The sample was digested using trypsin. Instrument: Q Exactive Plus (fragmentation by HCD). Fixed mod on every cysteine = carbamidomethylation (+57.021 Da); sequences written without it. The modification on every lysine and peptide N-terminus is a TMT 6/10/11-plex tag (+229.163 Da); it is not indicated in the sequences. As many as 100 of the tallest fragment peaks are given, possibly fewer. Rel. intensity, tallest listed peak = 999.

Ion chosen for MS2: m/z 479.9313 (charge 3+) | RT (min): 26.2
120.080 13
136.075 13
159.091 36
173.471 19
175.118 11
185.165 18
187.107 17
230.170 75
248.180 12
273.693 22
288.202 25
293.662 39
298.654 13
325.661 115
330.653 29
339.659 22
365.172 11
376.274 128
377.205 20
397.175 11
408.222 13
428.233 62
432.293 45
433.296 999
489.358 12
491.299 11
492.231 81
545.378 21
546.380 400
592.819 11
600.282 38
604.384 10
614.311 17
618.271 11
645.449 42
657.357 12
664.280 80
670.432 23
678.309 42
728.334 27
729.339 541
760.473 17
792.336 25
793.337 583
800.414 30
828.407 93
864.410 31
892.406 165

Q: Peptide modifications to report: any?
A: Yep: oxidation on M1.

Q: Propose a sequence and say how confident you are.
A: M(+15.99)DWDVLGK, 0.99

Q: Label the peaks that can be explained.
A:
433.296 → y2
793.337 → b4
729.339 → b4-CH4SO
546.380 → y3
892.406 → b5
376.274 → y1
828.407 → b5-CH4SO
492.231 → b2
230.170 → whole tag
428.233 → b2-CH4SO
645.449 → y4
678.309 → b3
159.091 → immonium W
864.410 → a5
273.693 → y3(2+)
377.205 → b1
614.311 → b3-CH4SO
760.473 → y5

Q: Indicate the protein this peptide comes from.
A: NADH dehydrogenase [ubiquinone] iron-sulfur protein 4, mitochondrial (CTHT_0039340, G0S3Y7, Chaetomium thermophilum), residues 129 to 136.

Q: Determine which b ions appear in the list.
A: b1, b2, b3, b4 and b5.

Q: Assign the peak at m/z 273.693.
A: m/z 273.693 represents y3(2+), namely the last 3 residues (LGK), charge 2+.